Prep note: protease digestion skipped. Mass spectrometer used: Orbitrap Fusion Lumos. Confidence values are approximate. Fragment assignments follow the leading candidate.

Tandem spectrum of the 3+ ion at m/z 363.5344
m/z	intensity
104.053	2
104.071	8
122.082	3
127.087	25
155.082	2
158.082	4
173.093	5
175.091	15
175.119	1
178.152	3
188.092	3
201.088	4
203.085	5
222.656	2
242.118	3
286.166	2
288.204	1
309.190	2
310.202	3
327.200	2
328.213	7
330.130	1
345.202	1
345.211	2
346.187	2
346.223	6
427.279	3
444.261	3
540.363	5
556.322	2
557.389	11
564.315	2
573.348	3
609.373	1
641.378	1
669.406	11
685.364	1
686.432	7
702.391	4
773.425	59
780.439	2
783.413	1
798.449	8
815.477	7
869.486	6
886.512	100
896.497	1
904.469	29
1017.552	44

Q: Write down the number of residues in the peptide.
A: It has 9 residues.

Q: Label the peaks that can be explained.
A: 288.204: y2; 222.656: y3^2; 557.389: y4; 686.432: y5; 815.477: y6; 886.512: y7; 1017.552: y8; 203.085: b2; 427.279: y3-NH3; 540.363: y4-NH3; 669.406: y5-NH3; 798.449: y6-NH3; 869.486: y7-NH3; 175.091: a2; 173.093: AE-CO internal; 201.088: AE internal; 330.130: AEE internal; 104.053: immonium M

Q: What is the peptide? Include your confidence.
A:
- AMAEEIRRL 99%

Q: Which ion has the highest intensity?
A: For m/z 886.512, the assignment is y7: the last 7 residues (AEEIRRL), charge 1+.

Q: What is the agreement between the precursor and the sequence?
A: Error +0.5 ppm vs. calculated m/z 363.5342.

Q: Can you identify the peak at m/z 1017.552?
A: The signal at m/z 1017.552 corresponds to y8, namely the last 8 residues (MAEEIRRL), charge 1+.

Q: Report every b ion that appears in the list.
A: b2.